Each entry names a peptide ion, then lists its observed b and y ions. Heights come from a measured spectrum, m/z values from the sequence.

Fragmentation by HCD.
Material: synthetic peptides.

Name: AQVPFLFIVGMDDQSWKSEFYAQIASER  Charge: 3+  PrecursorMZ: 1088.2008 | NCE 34
1944.909 [1%] = y16
1829.882 [3%] = y15
1701.823 [4%] = y14
1614.791 [5%] = y13
1482.715 [6%] = y25 2+
1428.712 [11%] = y12
1360.655 [4%] = y23 2+
1304.113 [7%] = y22 2+
1300.617 [29%] = y11
1230.579 [6%] = y21 2+
1213.585 [8%] = y10
1174.037 [14%] = y20 2+
1124.502 [13%] = y19 2+
1095.992 [2%] = y18 2+
1084.542 [13%] = y9
1030.471 [3%] = y17 2+
972.958 [3%] = y16 2+
937.474 [12%] = y8
915.444 [3%] = y15 2+
851.415 [2%] = y14 2+
807.899 [1%] = y13 2+
803.445 [2%] = b7
774.410 [14%] = y7
714.859 [2%] = y12 2+
703.373 [9%] = y6
656.377 [3%] = b6
575.315 [9%] = y5
543.293 [1%] = b5
462.231 [15%] = y4
396.224 [1%] = b4
391.194 [9%] = y3
304.162 [3%] = y2
299.171 [13%] = b3
200.103 [100%] = b2
175.119 [10%] = y1

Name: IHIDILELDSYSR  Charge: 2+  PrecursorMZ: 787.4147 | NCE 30
1323.679 [57%] = y11
1210.595 [47%] = y10
1149.615 [1%] = b10
1095.568 [15%] = y9
1062.583 [2%] = b9
982.484 [27%] = y8
947.556 [1%] = b8
869.400 [19%] = y7
834.472 [4%] = b7
740.357 [11%] = y6
730.873 [34%] = y12 2+
705.429 [6%] = b6
627.273 [7%] = y5
592.345 [13%] = b5
512.246 [20%] = y4
479.261 [22%] = b4
425.214 [1%] = y3
364.234 [29%] = b3
262.151 [1%] = y2
251.150 [100%] = b2
175.119 [3%] = y1

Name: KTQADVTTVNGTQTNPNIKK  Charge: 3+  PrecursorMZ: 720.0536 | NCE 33
1313.717 [2%] = y12
1216.617 [6%] = b12
1214.649 [26%] = y11
1115.569 [3%] = b11
1100.606 [21%] = y10
1058.548 [5%] = b10
1043.584 [11%] = y9
1015.529 [2%] = y19 2+
965.005 [2%] = y18 2+
944.505 [25%] = b9
942.537 [20%] = y8
900.976 [2%] = y17 2+
845.436 [52%] = b8
814.478 [50%] = y7
807.944 [2%] = y15 2+
758.410 [3%] = y14 2+
744.389 [26%] = b7
723.365 [2%] = b14 2+
713.430 [28%] = y6
707.886 [2%] = y13 2+
657.362 [3%] = y12 2+
643.341 [41%] = b6
608.812 [4%] = b12 2+
607.828 [12%] = y11 2+
599.388 [100%] = y5
558.288 [15%] = b11 2+
550.807 [10%] = y10 2+
544.273 [35%] = b5
529.777 [2%] = b10 2+
522.296 [7%] = y9 2+
502.335 [7%] = y4
472.756 [2%] = b9 2+
471.772 [4%] = y8 2+
429.246 [13%] = b4
423.222 [2%] = b8 2+
407.743 [2%] = y7 2+
388.292 [12%] = y3
372.698 [5%] = b7 2+
358.208 [7%] = b3
357.219 [2%] = y6 2+
300.197 [2%] = y5 2+
275.208 [50%] = y2
272.640 [4%] = b5 2+
230.150 [10%] = b2
215.126 [1%] = b4 2+
147.113 [27%] = y1

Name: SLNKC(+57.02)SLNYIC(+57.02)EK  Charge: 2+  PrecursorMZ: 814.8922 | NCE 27
1482.672 [10%] = b12
1428.661 [13%] = y11
1353.629 [3%] = b11
1314.618 [20%] = y10
1193.598 [21%] = b10
1186.523 [100%] = y9
1080.514 [16%] = b9
1026.492 [61%] = y8
939.460 [14%] = y7
917.451 [11%] = b8
826.376 [27%] = y6
803.408 [11%] = b7
771.376 [11%] = y12 2+
741.839 [2%] = b12 2+
714.834 [90%] = y11 2+
712.333 [22%] = y5
690.324 [5%] = b6
657.813 [40%] = y10 2+
603.292 [30%] = b5
549.270 [21%] = y4
540.761 [6%] = b9 2+
443.261 [12%] = b4
436.186 [67%] = y3
315.166 [13%] = b3
276.155 [17%] = y2
201.123 [24%] = b2
147.113 [11%] = y1

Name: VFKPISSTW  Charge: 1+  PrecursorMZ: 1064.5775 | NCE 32
965.509 [3%] = y8
860.488 [8%] = b8
818.441 [28%] = y7
759.440 [5%] = b7
690.346 [100%] = y6
585.376 [16%] = b5
480.209 [7%] = y4
472.292 [13%] = b4
393.177 [2%] = y3
375.239 [6%] = b3
306.145 [12%] = y2
247.144 [6%] = b2
205.097 [5%] = y1

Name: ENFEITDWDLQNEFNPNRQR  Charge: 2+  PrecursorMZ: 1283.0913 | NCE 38
1218.570 [2%] = y19 2+
1174.571 [2%] = y9
1023.493 [9%] = y16 2+
931.486 [8%] = y7
916.427 [5%] = y14 2+
858.914 [79%] = y13 2+
784.417 [2%] = y6
765.874 [7%] = y12 2+
708.361 [100%] = y11 2+
670.374 [10%] = y5
651.819 [3%] = y10 2+
633.288 [2%] = b5
520.204 [16%] = b4
459.279 [2%] = y3
391.161 [20%] = b3
303.178 [9%] = y2
244.093 [30%] = b2
175.119 [19%] = y1

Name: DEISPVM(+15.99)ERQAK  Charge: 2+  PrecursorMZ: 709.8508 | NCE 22
1272.589 [12%] = b11
1201.552 [4%] = b10
1174.625 [5%] = y10
1061.541 [34%] = y9
974.509 [58%] = y8
917.392 [8%] = b8
877.456 [3%] = y7
788.349 [3%] = b7
778.388 [10%] = y6
652.337 [100%] = y11 2+
641.314 [5%] = b6
636.798 [6%] = b11 2+
631.352 [5%] = y5
587.816 [78%] = y10 2+
531.274 [90%] = y9 2+
502.310 [20%] = y4
487.758 [63%] = y8 2+
445.193 [36%] = b4
358.161 [31%] = b3
346.208 [4%] = y3
245.077 [48%] = b2
218.150 [6%] = y2
147.113 [13%] = y1